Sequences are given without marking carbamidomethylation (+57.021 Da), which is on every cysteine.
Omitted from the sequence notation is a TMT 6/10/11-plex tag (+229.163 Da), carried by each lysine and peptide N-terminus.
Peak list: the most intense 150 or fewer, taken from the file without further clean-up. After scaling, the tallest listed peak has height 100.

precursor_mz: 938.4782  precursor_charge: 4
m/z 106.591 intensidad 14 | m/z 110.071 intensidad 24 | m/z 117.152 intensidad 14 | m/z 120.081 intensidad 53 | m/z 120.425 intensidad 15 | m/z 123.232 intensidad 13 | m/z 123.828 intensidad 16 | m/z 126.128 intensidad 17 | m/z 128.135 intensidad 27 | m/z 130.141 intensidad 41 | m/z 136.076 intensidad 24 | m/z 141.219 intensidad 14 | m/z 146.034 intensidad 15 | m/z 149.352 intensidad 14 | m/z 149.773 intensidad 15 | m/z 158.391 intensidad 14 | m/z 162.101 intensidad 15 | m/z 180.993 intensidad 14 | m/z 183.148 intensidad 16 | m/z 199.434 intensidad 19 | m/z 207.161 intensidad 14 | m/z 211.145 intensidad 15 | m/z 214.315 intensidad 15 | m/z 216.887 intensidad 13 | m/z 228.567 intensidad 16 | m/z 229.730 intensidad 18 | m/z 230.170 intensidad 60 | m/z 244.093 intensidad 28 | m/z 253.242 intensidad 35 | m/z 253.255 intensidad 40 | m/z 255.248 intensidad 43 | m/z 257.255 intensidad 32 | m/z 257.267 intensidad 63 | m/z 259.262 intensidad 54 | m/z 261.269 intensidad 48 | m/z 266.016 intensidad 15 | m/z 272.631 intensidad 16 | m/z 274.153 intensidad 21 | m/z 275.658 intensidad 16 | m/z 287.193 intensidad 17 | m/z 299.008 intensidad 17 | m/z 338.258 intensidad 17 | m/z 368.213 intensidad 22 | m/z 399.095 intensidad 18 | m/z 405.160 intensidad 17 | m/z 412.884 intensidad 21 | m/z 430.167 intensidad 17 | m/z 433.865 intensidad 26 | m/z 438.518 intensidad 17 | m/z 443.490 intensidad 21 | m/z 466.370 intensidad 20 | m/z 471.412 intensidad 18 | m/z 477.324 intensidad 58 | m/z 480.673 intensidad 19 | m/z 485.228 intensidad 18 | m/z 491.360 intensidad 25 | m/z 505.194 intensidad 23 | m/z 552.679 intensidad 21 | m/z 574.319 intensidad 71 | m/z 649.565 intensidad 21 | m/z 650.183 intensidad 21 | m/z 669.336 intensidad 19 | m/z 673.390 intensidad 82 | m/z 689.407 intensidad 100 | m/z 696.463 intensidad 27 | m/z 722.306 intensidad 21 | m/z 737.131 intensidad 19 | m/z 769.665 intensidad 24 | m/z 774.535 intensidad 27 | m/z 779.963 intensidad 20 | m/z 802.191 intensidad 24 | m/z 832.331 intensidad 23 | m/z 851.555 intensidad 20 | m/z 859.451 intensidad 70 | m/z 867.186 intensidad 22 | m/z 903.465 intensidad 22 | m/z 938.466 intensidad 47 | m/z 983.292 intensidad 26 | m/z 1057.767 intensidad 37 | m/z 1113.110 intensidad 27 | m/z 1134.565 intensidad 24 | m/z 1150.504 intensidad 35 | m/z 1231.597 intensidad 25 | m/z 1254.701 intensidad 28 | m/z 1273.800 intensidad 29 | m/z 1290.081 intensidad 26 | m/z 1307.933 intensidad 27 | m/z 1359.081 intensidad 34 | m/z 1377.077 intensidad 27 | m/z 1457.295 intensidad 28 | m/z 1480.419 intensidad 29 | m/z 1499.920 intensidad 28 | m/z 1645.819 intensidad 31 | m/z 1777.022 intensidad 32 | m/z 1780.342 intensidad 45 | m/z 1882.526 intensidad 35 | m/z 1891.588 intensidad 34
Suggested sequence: GVGMVADQENPLVMNVLHASSTAYSFNPDTK
Confidence: 0.60
Other candidates: none of these [0.40]
Measured neutral mass: 3749.884 Da
Ions assigned: 110.071 imm. H, 120.081 imm. F, 126.128 reporter, 128.135 reporter, 130.141 reporter, 136.076 imm. Y, 230.170 tag ion, 287.193 b1, 477.324 y2, 574.319 b4, 673.390 b5, 689.407 y4, 859.451 b7, 1645.819 y28-H2O++

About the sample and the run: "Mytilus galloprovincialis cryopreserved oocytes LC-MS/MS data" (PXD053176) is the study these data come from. This one is from Mytilus galloprovincialis. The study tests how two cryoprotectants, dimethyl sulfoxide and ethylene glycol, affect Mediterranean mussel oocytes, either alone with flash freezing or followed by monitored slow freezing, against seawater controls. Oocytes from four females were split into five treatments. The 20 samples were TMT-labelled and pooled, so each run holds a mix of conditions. Recorded for this sample: material: oocytes; multiplexed conditions: seawater control, DMSO 1.5 M, ethylene glycol 1.5 M, each cryoprotectant with flash freezing or monitored slow freezing; fraction: 6. Digestion: trypsin. Measured on LTQ Orbitrap Elite.